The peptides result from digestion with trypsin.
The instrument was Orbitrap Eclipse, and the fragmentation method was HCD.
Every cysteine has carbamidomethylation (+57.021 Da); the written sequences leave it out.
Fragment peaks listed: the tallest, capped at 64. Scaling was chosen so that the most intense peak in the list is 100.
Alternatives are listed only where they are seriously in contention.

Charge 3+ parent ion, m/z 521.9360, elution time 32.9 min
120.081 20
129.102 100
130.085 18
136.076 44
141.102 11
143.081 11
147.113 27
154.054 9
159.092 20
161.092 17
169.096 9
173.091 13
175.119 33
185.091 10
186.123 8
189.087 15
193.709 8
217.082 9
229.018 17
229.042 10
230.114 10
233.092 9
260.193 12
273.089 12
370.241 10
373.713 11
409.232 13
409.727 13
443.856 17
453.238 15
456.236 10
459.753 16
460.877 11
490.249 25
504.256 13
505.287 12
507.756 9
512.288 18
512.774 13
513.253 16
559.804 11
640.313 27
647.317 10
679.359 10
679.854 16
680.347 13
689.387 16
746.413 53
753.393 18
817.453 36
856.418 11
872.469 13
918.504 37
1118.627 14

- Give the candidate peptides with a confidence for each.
  1. STQESLTAGGTDLKR (99%)

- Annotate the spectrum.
  161.092 a2+ | 175.119 y1+ | 189.087 b2+ | 230.114 TAG internal | 373.713 y7++ | 409.232 y8++ | 459.753 y9++ | 559.804 y11++ | 679.359 y13-H2O++ | 679.854 y13-NH3++ | 689.387 y6+ | 746.413 y7+ | 817.453 y8+ | 918.504 y9+ | 1118.627 y11+